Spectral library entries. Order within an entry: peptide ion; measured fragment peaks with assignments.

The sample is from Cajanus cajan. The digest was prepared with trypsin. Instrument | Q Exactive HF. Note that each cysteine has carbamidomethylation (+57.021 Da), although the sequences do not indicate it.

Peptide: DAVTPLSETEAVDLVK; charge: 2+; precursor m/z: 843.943
	130.086/33 [y1-NH3]
	147.113/15 [y1]
	159.076/32 [a2]
	175.108/27
	175.119/14
	183.149/33 [PL-CO internal]
	187.071/63 [b2]
	201.123/35 [VT internal]
	203.102/28
	211.144/13 [PL internal]
	222.074/33
	274.103/18
	286.140/48 [b3]
	375.150/16
	387.187/26 [b4]
	427.218/13 [PLSE internal]
	474.293/17 [y4]
	593.304/16
	644.398/17 [y6]
	650.855/17 [y12^2]
	728.344/14
	840.453/15
	874.486/29 [y8]
	915.525/15
	939.523/18
	942.439/25
	995.461/17
	996.465/31
	1003.527/15 [y9]
	1055.527/14
	1090.561/76 [y10]
	1110.488/13
	1111.491/21
	1197.520/24
	1198.523/61
	1203.653/23 [y11]
	1300.698/100 [y12]
	1401.739/17 [y13]
	1483.646/13
	1484.653/20
Confidence: 0.99

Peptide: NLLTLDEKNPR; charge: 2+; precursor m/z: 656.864
	136.076/17
	155.118/12
	167.093/14
	175.119/29 [y1]
	178.061/21
	183.114/12
	187.144/11
	195.088/52
	200.139/86 [a2]
	215.103/13
	222.054/20
	222.067/16
	226.155/37
	228.134/45 [b2]
	244.165/12
	249.159/10
	254.149/10
	258.109/14
	272.171/15 [y2]
	286.139/11
	329.144/10
	341.218/24 [b3]
	358.150/32
	486.759/12 [y8^2]
	514.310/18 [y4]
	543.301/11 [y9^2]
	547.338/12
	643.351/35 [y5]
	676.381/18
	758.380/43 [y6]
	871.463/42 [y7]
	884.471/14
	902.516/13
	955.521/62
	972.510/100 [y8]
	980.453/11
	981.451/13
	1085.595/60 [y9]
	1138.522/11
	1139.522/12
Confidence: 0.99

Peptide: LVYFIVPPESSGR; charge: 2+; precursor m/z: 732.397
	136.076/57 [Y immonium]
	144.066/13
	173.128/5
	175.119/20 [y1]
	185.165/9 [a2]
	189.087/16
	199.071/17
	201.123/16
	213.159/14 [b2]
	217.082/10
	233.165/5
	249.159/28
	283.144/10
	302.550/9
	311.137/8
	314.097/21
	332.108/25
	362.202/4
	376.223/11 [b3]
	393.224/14
	406.203/5 [y4]
	424.222/10 [YFI internal]
	445.192/10
	464.261/42
	523.291/12 [b4]
	577.345/62
	689.379/4
	690.431/27
	712.326/5 [y7-NH3]
	729.352/65 [y7]
	781.941/5
	805.455/27
	828.422/18 [y8]
	859.488/12
	901.532/5
	902.527/5
	941.504/13 [y9]
	988.532/5
	1021.531/100
	1188.646/11
Confidence: 0.99

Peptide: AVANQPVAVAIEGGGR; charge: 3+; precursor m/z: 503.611
	143.118/49 [a2]
	157.134/13
	158.092/21 [y1-NH3]
	169.061/23 [EG-H2O internal]
	169.133/16 [PV-CO internal]
	171.113/33 [b2]
	173.128/42
	175.119/54 [y1]
	187.071/14 [EG internal]
	197.128/13 [PV internal]
	199.071/12
	201.123/12
	217.082/15
	223.808/11
	249.123/14
	254.149/18
	268.165/15 [PVA internal]
	288.118/12
	299.062/11
	306.160/14
	314.145/12 [ANQ internal]
	346.183/85 [y4]
	419.243/17
	437.214/12
	457.215/13 [y5-H2O]
	475.226/76 [y5]
	484.251/20 [b5]
	490.280/58
	531.254/13
	588.310/46 [y6]
	619.323/34
	659.347/63 [y7]
	706.355/100
	713.381/17
	734.380/12 [b8-NH3]
	748.470/25
	751.408/26 [b8]
	758.412/20 [y8]
	829.452/34 [y9]
	1025.573/24 [y11]
Confidence: 0.99

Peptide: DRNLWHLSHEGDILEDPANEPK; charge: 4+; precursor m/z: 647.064
	136.075/6
	147.113/5 [y1]
	159.092/5 [W immonium]
	215.139/5
	227.175/7 [IL internal]
	244.165/18 [y2]
	263.102/5
	283.140/5 [PAN internal]
	301.186/14
	302.551/5
	328.174/9 [y6^2]
	355.197/5 [y3-H2O]
	397.706/6
	411.703/5 [b6^2]
	412.182/15 [PANE internal]
	487.250/5 [y4]
	487.560/31 [b12^3]
	499.262/5 [b4]
	515.923/9
	526.190/9
	558.287/9 [y5]
	580.288/7 [b9^2]
	639.273/7
	644.811/8 [b10^2]
	655.341/53 [y6]
	673.320/9 [b11^2]
	685.341/9 [b5]
	722.325/8 [b12-NH3^2]
	730.837/100 [b12^2]
	770.368/10 [y7]
	773.375/10
	787.378/15 [b13^2]
	822.399/8 [b6]
	843.918/5 [b14^2]
	856.426/7
	899.408/12 [y8]
	901.506/9
	935.484/12 [b7]
	1022.517/6 [b8]
	1068.576/5
Confidence: 0.99